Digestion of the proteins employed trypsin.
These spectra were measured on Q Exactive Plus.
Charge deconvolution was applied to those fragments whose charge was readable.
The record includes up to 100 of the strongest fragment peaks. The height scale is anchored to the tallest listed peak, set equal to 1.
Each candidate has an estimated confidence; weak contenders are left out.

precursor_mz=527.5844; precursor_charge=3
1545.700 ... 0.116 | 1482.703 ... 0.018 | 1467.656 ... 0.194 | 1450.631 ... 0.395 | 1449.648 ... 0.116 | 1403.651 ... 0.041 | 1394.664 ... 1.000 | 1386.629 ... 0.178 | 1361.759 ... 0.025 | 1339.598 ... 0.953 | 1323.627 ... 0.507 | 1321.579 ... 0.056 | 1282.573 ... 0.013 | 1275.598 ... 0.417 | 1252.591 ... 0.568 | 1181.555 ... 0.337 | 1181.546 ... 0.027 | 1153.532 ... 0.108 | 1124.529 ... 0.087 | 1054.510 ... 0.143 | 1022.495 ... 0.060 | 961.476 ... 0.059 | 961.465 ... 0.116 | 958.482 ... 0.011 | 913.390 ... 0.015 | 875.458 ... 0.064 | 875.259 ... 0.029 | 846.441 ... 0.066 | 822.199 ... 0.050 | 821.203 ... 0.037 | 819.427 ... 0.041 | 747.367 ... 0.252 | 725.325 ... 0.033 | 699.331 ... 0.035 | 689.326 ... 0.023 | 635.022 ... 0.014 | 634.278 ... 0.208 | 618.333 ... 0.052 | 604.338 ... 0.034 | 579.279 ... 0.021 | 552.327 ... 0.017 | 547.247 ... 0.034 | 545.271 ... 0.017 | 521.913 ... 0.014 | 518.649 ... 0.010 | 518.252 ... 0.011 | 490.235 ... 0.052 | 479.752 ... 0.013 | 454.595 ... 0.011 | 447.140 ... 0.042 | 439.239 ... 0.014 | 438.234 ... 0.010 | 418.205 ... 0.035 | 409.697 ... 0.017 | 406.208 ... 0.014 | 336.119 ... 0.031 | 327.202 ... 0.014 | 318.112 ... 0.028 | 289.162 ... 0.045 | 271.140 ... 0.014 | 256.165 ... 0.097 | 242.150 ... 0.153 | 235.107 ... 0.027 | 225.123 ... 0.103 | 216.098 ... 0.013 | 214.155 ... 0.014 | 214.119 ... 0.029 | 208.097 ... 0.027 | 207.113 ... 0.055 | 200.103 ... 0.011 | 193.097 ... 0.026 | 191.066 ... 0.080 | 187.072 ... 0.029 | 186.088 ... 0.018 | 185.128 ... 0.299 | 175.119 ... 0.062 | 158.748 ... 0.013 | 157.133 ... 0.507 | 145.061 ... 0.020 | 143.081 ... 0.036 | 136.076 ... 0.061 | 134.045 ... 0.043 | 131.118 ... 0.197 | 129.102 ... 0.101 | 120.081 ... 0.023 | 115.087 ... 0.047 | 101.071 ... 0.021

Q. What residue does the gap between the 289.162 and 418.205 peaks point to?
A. That is a gap of 129.043, so it matches glutamate (E) (residue mass 129.043).

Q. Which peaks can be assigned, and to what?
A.
175.119,y1 +R
289.162,y2 +N
418.205,y3 +E
547.247,y4 +E
634.278,y5 +S
747.367,y6 +L
875.458,y7 +K
438.234,y7++
1022.495,y8 +M(+15.99)
1153.532,y9 +M
1282.573,y10 +E
1339.598,y11 +G
1467.656,y12 +Q
242.150,b2 +LQ
1275.598,y11-CH4SO
1321.579,y11-H2O
1403.651,y12-CH4SO
1449.648,y12-H2O
1450.631,y12-NH3
725.325,y12-H2O++
225.123,b2-NH3
214.155,a2
521.913,prec-NH3+++
318.112,internal GEM
101.071,Imm-Q

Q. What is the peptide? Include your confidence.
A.
- LQGEMM(+15.99)KLSEENR | fairly confident

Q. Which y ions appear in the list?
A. y1, y2, y3, y4, y5, y6, y7, y8, y9, y10, y11 and y12.

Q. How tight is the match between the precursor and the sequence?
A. Against the calculated m/z of 527.5851, the error is -1.3 ppm.

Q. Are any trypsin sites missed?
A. Yes: after K7 (1 in all).

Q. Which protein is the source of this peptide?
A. Vesicle-associated membrane protein-associated protein A (VAPA, Q9P0L0), residues 182 to 194.